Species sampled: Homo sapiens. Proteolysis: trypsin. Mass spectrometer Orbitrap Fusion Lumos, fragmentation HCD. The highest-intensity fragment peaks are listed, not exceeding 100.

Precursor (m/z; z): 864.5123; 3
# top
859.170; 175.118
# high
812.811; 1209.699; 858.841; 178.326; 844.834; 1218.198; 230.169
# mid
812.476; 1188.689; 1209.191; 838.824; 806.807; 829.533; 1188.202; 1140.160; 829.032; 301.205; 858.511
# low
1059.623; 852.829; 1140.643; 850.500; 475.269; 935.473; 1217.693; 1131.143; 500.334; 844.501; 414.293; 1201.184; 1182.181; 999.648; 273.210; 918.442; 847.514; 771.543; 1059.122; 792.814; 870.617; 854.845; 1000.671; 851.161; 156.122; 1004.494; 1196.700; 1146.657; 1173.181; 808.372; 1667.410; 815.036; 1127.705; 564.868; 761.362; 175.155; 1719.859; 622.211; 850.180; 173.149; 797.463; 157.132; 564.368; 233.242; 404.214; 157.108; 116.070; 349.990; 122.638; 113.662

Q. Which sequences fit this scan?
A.
1) (tmt)-AIK(tmt)VEQATK(tmt)PSFESGRR 99%

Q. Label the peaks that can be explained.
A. 175.12 is y1, 475.27 is y4, 935.47 is y8, 301.21 is b1, 414.29 is b2, 771.54 is b3, 870.62 is b4, 999.65 is b5, 500.33 is b5²⁺, 1127.71 is b6, 564.37 is b6²⁺, 829.03 is b9²⁺, 1059.12 is b13²⁺, 1131.14 is b15²⁺, 1209.19 is b16²⁺, 157.11 is y1-H2O, 918.44 is y8-NH3, 273.21 is a1, 858.51 is precursor-H2O³⁺, 858.84 is precursor-NH3³⁺, 230.17 is intact tag, 564.87 is b6²⁺ 13C, 829.53 is b9²⁺ 13C, 859.17 is precursor-NH3³⁺ 13C, 1059.62 is b13²⁺ 13C

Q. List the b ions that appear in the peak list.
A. b1, b2, b3, b4, b5, b6, b9, b13, b15 and b16.

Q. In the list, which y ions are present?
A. y1, y4 and y8.

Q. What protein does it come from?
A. RNA-binding motif protein, X chromosome (RBMX, P38159), residues 78 to 94.

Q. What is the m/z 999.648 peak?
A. For m/z 999.648, the assignment is b5: the first 5 residues (AIKVE), charge 1+.